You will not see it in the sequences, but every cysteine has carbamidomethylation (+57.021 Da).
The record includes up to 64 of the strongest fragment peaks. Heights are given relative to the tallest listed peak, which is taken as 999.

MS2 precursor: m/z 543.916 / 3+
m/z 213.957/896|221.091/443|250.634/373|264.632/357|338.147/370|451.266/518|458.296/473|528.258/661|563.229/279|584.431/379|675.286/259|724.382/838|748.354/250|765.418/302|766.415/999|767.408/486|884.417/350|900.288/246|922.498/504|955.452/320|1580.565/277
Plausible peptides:
  HGK[Acetyl]YM[Oxidation]ACCLLYR, moderate
  [Acetyl]-HGKYM[Oxidation]ACCLLYR, very low
Measured neutral mass: 1628.726 Da
Fragment annotation (first sequence): 451.266 y_3, 724.382 y_5, 884.417 y_6, 955.452 y_7, 528.258 b_4, 264.632 b_4++, 675.286 b_5, 338.147 b_5++

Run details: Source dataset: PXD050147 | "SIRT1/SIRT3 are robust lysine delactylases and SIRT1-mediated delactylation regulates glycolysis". The sample originates from Homo sapiens. Peptides were generated by digestion with trypsin. Fragmentation was carried out by HCD, with Q Exactive HF as the instrument.